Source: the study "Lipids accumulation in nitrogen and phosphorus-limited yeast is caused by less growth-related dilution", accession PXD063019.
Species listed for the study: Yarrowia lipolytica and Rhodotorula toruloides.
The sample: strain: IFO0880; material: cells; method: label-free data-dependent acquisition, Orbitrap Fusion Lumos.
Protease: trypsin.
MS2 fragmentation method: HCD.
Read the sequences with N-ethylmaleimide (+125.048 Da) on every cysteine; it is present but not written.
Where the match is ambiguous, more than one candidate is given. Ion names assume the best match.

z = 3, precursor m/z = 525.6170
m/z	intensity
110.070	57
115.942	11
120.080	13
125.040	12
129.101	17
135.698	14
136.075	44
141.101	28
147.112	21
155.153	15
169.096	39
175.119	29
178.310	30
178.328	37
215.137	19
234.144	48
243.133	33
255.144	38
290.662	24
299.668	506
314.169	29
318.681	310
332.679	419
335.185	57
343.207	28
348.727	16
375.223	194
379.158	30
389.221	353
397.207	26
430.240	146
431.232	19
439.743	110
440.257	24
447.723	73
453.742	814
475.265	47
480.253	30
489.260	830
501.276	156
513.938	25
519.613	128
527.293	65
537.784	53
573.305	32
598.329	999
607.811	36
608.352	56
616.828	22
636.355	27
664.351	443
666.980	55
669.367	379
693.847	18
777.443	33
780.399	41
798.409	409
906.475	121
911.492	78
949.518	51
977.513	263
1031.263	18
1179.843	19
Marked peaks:
175.119 y1 +R
343.207 y3 +AP
430.240 y4 +S
501.276 y5 +A
598.329 y6 +P
299.668 y6++
669.367 y7 +A
335.185 y7++
798.409 y8 +E
911.492 y9 +L
527.293 b4
664.351 b5 +H
332.679 b5++
389.221 b6++ +L
906.475 b7 +E
453.742 b7++
977.513 b8 +A
489.260 b8++
537.784 b9++ +P
573.305 b10++ +A
255.144 y2-NH3
290.662 y6-H2O++
780.399 y8-H2O
480.253 b8-H2O++
607.811 b11-H2O++
636.355 a5
949.518 a8
519.613 precursor-H2O+++
141.101 internal-AP-CO
169.096 internal-AP
215.137 internal-LE-CO
243.133 internal-LE
314.169 internal-LEA
110.070 imm(H)
Top candidate: LRQEHLEAPASAPR (near certain, 99%)
PTMs: none
Precursor error: -2.1 ppm
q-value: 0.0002
Observed mass: 1573.829 Da
Order taken from the database: L1-E4, A12-P13